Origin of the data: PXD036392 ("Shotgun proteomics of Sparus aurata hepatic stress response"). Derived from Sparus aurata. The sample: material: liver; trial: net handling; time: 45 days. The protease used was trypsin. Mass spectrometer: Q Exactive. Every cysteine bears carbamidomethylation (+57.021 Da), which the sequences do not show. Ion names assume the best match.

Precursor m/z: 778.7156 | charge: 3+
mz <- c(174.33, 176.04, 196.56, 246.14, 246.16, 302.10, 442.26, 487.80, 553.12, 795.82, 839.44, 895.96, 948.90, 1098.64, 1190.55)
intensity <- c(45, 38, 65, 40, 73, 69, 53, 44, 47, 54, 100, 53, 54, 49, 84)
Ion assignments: 246.16 y(2), 302.10 b(3), 895.96 y(17) 2+
Likeliest peptide: [Acetyl]-SGDELNPAAVPRPVEDVQGDAR (confidence 60%)
Precursor neutral mass: 2333.125 Da